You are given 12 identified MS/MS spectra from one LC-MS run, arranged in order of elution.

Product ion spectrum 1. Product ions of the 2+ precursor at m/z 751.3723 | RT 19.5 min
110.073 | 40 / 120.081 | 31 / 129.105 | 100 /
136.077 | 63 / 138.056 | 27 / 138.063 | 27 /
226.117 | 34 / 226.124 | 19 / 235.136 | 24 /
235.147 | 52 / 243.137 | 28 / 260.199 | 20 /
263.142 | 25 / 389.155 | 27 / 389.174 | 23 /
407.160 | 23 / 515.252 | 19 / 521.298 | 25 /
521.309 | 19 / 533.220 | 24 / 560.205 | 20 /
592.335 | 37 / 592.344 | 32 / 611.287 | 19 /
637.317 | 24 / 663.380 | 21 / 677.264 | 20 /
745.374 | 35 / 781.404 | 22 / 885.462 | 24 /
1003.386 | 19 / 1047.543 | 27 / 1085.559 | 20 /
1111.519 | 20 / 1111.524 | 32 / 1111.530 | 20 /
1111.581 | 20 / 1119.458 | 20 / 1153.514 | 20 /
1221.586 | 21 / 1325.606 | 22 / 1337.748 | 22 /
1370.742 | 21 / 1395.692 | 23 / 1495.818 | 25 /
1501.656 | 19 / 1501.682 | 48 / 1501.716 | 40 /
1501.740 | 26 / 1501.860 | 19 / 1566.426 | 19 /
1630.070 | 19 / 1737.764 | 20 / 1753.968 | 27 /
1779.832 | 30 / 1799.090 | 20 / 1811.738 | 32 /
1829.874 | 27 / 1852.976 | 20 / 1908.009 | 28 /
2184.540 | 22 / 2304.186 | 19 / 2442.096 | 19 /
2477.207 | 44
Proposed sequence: YVQSM(+15.99)DVAAFNKI [0.99]
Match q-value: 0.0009
Taxon: Homo sapiens
Fragment matches: 136.077: Y immonium | 235.147: a2 | 592.344: y5 | 120.081: F immonium | 1047.543: y10-CH4SO | 1501.740: precursor | 263.142: b2 | 663.380: y6 | 1221.586: y11-H2O | 260.199: y2 | 1111.530: y10 | 521.309: y4

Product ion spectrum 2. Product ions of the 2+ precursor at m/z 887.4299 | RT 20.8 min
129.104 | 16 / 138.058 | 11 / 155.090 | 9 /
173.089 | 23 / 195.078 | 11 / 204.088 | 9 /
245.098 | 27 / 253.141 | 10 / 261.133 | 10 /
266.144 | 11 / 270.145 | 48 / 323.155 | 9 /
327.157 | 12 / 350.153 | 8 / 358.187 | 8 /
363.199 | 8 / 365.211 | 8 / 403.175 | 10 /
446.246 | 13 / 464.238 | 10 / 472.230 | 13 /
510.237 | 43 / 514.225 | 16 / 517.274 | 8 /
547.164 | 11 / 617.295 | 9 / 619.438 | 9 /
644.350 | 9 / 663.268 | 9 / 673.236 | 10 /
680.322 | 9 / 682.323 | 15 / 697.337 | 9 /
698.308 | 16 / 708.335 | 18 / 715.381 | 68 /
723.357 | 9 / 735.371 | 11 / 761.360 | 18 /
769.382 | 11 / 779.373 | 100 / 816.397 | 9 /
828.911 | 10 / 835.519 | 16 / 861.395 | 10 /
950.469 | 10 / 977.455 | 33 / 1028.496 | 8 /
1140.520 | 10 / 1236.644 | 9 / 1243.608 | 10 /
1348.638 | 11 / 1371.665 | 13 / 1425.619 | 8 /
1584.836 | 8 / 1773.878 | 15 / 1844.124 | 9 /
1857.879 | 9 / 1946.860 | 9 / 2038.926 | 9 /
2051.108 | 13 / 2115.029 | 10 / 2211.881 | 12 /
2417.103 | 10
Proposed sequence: VAVNSYYPTPPAPM(+15.99)PGP [0.90]
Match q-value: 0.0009
Taxon: Homo sapiens
Fragment matches: 779.373: y8 | 270.145: y3 | 510.237: PPAPM(+15.99) internal | 977.455: b9-H2O | 173.089: y2 | 514.225: y5 | 682.323: y7 | 1243.608: b12-NH3 | 1140.520: y11 | 617.295: b6-NH3 | 363.199: PPAP internal

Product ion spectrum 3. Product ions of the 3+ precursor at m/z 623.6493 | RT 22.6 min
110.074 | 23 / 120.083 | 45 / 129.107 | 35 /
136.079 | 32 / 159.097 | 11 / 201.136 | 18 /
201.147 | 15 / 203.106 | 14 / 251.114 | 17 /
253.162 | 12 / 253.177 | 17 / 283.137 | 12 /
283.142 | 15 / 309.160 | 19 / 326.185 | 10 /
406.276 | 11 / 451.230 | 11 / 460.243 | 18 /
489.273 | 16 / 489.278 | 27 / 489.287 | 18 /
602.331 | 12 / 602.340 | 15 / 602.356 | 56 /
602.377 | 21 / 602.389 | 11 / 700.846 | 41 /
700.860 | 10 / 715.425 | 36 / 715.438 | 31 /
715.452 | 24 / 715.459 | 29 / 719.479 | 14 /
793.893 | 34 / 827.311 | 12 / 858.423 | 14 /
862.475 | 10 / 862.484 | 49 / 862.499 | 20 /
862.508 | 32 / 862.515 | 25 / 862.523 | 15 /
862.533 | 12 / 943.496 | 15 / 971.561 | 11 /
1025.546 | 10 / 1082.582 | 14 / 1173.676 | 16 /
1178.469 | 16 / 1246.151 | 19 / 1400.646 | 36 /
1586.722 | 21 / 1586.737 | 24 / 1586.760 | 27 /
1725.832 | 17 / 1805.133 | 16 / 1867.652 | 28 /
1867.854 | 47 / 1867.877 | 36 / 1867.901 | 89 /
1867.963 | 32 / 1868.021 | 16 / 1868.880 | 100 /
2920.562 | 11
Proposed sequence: GPQWGM(+15.99)NGYFLIERGK [0.90]
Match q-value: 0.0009
Taxon: Homo sapiens
Fragment matches: 602.356: y5 | 120.083: F immonium | 793.893: y13²⁺ | 489.278: y4 | 1586.760: y13 | 862.515: y7 | 715.452: y6 | 283.142: b3 | 1082.582: y9 | 827.311: b8-NH3 | 700.860: y12²⁺

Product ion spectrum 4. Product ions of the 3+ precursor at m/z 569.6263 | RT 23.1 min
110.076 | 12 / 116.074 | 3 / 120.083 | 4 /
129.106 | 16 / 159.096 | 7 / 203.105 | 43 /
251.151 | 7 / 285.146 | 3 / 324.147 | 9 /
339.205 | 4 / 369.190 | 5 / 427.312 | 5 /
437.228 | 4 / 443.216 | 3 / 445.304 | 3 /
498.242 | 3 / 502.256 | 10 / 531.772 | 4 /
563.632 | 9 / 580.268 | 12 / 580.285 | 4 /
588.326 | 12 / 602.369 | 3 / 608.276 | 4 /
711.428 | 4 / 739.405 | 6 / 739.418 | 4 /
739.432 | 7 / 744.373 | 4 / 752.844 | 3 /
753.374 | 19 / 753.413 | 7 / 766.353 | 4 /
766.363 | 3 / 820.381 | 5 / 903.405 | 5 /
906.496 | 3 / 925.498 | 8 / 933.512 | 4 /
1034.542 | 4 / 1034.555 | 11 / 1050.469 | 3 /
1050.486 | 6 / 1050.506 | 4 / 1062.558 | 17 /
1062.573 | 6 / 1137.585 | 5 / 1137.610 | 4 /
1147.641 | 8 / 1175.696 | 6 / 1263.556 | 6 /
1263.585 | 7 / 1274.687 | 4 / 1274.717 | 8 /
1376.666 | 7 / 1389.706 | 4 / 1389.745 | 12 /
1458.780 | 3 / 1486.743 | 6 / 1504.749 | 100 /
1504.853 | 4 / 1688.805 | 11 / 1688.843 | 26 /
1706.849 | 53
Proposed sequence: KLNVFHWHLVDDPS [0.99]
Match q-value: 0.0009
Taxon: Homo sapiens
Fragment matches: 1504.749: b12 | 203.105: y2 | 1062.558: b8 | 1389.745: b11 | 588.326: b9²⁺ | 563.632: precursor-H2O³⁺ | 1274.717: b10 | 925.498: b7 | 1486.743: b12-H2O | 120.083: F immonium | 739.418: b6 | 339.205: b3-NH3 | 608.276: FHWH internal | 437.228: WHL internal | 744.373: b12-NH3²⁺ | 711.428: a6 | 443.216: LVDD internal | 602.369: b5 | 498.242: NVFH internal

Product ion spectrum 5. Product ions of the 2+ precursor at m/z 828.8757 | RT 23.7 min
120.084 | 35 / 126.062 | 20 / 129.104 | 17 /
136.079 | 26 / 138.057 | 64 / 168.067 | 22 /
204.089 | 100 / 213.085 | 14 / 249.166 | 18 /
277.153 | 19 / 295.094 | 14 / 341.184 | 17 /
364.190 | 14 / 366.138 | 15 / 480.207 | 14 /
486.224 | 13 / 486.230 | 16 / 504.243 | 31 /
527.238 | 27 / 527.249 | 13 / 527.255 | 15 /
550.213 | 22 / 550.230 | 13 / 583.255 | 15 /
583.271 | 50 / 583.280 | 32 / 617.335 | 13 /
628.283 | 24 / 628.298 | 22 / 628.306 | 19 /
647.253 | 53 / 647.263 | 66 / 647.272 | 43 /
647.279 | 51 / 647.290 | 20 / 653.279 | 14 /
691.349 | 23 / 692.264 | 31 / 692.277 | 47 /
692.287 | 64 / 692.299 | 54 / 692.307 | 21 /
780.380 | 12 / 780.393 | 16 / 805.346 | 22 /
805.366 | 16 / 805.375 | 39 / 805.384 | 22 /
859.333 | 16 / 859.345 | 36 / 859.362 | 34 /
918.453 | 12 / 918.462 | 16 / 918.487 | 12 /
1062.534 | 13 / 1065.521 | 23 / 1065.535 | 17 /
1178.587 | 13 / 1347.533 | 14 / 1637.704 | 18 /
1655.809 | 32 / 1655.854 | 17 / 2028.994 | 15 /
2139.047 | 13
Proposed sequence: LYSITGYPDPPGTM(+15.99)E [0.90]
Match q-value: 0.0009
Taxon: Homo sapiens
Fragment matches: 583.271: y6-CH4SO | 647.272: y6 | 859.345: y8 | 550.213: y5 | 277.153: b2 | 780.393: b7-H2O | 295.094: y2

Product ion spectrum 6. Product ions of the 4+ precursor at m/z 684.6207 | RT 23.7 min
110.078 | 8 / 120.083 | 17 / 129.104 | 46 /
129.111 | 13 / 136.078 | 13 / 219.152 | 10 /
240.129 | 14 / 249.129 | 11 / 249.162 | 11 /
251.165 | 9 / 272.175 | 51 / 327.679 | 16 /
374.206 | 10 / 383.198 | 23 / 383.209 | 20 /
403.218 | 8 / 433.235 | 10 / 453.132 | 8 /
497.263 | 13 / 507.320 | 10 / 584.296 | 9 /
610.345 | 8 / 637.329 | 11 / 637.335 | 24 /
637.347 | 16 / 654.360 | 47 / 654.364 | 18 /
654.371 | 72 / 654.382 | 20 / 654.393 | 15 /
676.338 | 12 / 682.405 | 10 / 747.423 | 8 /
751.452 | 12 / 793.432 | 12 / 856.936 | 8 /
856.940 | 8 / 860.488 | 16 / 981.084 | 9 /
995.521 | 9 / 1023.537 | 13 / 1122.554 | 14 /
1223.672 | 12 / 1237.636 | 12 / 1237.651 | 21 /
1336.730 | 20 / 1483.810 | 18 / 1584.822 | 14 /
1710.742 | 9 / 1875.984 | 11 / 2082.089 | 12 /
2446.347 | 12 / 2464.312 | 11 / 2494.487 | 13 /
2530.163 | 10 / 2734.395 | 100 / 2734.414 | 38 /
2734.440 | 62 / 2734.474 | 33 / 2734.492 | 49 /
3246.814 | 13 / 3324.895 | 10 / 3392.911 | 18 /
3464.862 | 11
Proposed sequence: (-17.03)-QKKEIHLYQTFVVQLQDPREPR [0.90]
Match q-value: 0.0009
Taxon: Homo sapiens
Fragment matches: 654.371: y5 | 272.175: y2 | 1237.651: y10 | 1336.730: y11 | 383.209: y3-H2O | 1483.810: y12 | 120.083: F immonium | 637.347: y5-NH3 | 860.488: b7 | 1584.822: y13 | 497.263: b4 | 136.078: Y immonium | 2082.089: b17 | 2464.312: b20 | 1875.984: y15 | 374.206: b6²⁺ | 610.345: b5 | 747.423: b6

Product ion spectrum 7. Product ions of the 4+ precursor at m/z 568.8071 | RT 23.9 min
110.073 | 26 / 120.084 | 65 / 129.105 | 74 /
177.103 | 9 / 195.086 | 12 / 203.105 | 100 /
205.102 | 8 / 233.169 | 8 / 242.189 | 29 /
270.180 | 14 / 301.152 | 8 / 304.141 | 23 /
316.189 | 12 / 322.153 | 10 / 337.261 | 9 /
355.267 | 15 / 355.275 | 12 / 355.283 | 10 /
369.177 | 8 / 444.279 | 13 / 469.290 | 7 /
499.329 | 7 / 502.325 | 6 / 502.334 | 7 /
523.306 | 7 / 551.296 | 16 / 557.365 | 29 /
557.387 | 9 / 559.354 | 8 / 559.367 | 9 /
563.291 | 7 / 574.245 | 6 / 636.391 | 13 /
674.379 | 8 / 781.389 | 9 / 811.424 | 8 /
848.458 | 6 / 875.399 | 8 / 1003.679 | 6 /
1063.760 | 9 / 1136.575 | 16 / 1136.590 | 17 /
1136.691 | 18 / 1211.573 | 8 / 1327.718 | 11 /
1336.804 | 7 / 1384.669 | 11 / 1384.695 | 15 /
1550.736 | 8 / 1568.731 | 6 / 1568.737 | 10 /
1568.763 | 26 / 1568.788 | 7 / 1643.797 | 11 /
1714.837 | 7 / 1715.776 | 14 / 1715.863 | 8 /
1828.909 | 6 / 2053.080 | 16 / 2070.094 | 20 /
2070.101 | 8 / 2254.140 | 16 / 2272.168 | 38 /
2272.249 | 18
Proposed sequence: SPHGKDLLFKDSADGFLKIPS [0.90]
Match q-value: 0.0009
Taxon: Bos taurus
Fragment matches: 203.105: y2 | 557.365: y5 | 1568.763: b15 | 110.073: H immonium | 304.141: b3-H2O | 2053.080: b19-NH3 | 355.267: LKI internal | 270.180: y5-H2O²⁺ | 444.279: y4 | 316.189: y3 | 322.153: b3 | 1715.863: b16 | 1550.736: b15-H2O | 2070.101: b19 | 301.152: GKD internal | 848.458: b8 | 1828.909: b17

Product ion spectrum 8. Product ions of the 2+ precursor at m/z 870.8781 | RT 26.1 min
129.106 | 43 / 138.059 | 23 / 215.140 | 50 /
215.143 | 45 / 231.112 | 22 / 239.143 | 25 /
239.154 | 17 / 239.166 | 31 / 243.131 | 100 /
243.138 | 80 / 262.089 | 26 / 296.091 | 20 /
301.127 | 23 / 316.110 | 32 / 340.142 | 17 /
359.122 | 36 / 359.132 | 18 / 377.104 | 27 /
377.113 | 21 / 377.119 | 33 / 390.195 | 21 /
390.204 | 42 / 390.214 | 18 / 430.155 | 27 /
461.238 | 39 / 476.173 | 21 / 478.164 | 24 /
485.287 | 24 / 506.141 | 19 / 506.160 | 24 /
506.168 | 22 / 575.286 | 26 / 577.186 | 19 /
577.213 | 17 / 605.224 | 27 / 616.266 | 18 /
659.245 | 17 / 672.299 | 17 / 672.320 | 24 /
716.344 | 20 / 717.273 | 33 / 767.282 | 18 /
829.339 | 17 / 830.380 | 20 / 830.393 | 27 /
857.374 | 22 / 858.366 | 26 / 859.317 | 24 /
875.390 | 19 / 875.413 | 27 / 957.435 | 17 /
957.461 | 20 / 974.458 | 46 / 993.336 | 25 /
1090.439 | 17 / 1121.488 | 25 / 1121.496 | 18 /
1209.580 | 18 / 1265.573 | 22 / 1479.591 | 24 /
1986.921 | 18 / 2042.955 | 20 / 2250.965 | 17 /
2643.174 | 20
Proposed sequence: LEFANGGWVM(+15.99)NDEAAT [0.90]
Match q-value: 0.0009
Taxon: Homo sapiens
Fragment matches: 243.131: b2 | 215.140: a2 | 974.458: b9 | 390.204: b3 | 461.238: b4 | 316.110: DEA internal | 875.413: b8 | 430.155: NDEA internal | 858.366: b8-NH3 | 575.286: b5 | 1479.591: b13 | 301.127: GGW internal | 857.374: b8-H2O | 377.113: M(+15.99)ND internal | 767.282: y7 | 1121.496: b10 | 957.435: b9-NH3 | 672.299: b7-NH3

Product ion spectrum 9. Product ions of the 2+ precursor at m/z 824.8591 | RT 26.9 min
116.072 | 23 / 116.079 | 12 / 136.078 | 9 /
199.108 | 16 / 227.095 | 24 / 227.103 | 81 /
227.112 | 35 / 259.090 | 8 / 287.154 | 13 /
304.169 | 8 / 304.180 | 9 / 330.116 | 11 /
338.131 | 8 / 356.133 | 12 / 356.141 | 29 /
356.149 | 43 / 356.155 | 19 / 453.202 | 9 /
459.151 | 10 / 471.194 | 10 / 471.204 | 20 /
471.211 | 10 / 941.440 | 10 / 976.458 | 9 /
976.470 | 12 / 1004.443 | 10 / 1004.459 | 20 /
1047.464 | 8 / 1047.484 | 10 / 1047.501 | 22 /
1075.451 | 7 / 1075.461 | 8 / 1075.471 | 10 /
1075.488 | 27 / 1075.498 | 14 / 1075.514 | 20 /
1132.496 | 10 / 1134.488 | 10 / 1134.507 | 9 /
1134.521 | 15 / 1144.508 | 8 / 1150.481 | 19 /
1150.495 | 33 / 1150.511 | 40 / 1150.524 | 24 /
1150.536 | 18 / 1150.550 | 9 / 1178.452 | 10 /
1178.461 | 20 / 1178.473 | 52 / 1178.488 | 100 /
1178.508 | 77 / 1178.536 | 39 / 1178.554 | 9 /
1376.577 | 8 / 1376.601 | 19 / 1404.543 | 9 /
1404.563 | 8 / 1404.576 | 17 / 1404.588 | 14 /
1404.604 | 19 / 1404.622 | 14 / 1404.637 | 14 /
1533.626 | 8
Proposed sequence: FRWYTSYACPEEP [0.99]
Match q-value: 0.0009
Taxon: Homo sapiens
Fragment matches: 227.103: y2-H2O | 1178.508: b9 | 356.149: y3-H2O | 1150.511: a9 | 116.072: y1 | 1047.501: a8 | 1004.459: b7 | 1404.604: b11 | 1376.601: a11 | 1075.498: b8 | 287.154: b2-NH3 | 976.470: a7 | 459.151: CPEE internal | 471.211: y4 | 304.180: b2 | 136.078: Y immonium | 453.202: y4-H2O | 1533.626: b12

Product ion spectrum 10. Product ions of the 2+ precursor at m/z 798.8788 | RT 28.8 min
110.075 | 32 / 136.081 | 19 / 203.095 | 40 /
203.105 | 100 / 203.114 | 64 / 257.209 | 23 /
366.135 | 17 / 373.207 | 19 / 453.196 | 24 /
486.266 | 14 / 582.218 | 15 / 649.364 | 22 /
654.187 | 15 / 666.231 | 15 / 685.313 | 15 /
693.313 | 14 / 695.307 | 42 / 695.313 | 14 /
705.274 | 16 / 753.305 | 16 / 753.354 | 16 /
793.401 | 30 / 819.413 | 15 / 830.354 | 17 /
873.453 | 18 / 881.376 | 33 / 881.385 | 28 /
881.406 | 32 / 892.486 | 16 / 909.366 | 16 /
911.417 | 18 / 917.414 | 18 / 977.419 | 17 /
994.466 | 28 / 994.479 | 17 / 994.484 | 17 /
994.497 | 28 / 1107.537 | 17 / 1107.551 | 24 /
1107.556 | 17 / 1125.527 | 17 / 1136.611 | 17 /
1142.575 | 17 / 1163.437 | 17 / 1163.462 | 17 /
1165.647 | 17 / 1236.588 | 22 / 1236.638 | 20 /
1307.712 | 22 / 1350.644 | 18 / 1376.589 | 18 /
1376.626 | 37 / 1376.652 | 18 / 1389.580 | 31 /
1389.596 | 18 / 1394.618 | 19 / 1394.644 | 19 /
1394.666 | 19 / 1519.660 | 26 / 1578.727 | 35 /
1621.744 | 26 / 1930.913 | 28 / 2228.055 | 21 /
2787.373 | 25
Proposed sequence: SGGENHLWLLEGTPS [0.99]
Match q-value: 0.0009
Taxon: Homo sapiens
Fragment matches: 203.105: y2 | 881.385: b8 | 1236.588: b11 | 1394.666: b13 | 1376.652: b13-H2O | 994.479: b9 | 1107.556: b10 | 582.218: b6 | 695.313: b7

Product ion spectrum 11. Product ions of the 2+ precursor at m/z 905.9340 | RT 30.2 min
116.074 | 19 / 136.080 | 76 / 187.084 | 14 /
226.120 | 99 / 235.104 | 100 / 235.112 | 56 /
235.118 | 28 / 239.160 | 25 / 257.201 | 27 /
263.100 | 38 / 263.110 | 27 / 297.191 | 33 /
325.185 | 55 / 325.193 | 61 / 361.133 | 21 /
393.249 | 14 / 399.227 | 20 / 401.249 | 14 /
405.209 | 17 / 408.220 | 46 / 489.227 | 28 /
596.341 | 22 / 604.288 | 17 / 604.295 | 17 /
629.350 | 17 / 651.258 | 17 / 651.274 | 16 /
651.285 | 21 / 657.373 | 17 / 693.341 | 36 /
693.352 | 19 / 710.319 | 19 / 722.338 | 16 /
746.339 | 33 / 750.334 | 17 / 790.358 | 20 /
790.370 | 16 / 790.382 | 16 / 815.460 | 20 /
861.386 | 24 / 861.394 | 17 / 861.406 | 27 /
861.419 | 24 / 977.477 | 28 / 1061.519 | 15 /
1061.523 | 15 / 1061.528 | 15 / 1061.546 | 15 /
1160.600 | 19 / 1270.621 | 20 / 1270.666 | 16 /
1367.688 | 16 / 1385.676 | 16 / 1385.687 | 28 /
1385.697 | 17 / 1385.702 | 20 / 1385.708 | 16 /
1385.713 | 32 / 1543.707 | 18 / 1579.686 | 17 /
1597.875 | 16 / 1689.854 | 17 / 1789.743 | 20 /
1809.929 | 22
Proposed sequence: DFYPGAVTVAWKADSSP [0.90]
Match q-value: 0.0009
Fragment matches: 235.104: a2 | 226.120: PGA internal | 325.185: PGAV internal | 263.100: b2 | 861.406: y8 | 361.133: ADSS internal | 1270.621: y13-H2O | 693.352: y14²⁺ | 1160.600: y11 | 604.295: y6 | 750.334: b7 | 790.370: y7 | 651.274: b6 | 1385.708: y14 | 1367.688: y14-H2O | 1061.528: y10

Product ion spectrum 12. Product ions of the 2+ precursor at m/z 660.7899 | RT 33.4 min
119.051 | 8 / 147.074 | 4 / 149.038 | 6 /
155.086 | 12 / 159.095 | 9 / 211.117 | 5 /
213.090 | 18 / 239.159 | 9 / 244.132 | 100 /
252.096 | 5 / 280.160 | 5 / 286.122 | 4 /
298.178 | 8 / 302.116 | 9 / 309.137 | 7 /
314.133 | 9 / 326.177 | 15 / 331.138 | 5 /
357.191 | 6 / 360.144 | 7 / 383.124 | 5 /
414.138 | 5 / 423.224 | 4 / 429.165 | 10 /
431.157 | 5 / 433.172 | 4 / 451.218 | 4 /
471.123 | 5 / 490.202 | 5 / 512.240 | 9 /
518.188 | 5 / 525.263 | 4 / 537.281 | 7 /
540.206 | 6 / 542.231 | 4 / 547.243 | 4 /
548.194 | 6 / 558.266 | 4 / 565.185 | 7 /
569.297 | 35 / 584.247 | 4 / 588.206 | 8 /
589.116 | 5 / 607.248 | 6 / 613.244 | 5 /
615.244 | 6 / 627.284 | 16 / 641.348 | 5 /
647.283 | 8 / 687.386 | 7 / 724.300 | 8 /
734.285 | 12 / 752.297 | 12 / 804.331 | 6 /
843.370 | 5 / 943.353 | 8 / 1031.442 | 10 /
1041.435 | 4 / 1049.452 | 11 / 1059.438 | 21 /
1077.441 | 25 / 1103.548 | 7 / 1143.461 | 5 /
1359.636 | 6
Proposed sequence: WDESSFPDIPGA [0.99]
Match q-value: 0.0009
Taxon: Homo sapiens
Fragment matches: 244.132: y3 | 569.297: y6 | 1077.441: b9 | 1059.438: b9-H2O | 752.297: b6 | 734.285: b6-H2O | 302.116: b2 | 724.300: a6 | 518.188: b4 | 431.157: b3 | 147.074: y2 | 423.224: PDIP internal

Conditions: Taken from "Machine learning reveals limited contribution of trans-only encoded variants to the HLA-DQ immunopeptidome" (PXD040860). The sample was sourced from Homo sapiens. HLA-DQ-bound peptides were purified with an HLA-DQ-specific antibody from 16 HLA-homozygous B lymphoblastoid cell lines covering 14 frequent HLA-DQ molecules. The data were used to train and evaluate a peptide presentation predictor and to test whether trans-only HLA-DQ alpha/beta variants contribute to the HLA-DQ immunopeptidome. Each cell line's eluate was fractionated by reversed-phase HPLC, and each fraction was run separately. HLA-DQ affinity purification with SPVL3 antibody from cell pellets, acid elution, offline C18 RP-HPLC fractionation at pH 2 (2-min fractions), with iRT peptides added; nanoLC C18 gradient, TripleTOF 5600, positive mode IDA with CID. Experimental condition: run type: fraction series; strain: IHW09084; material: HLA-homozygous B lymphoblastoid cells; medium: RPMI with 15% fetal bovine serum and sodium pyruvate; extract: HLA-DQ-bound peptides (SPVL3 antibody affinity eluate); fraction: RP-HPLC fraction 23. Digestion enzyme: none used. The experiment used TripleTOF 5600 as its mass spectrometer.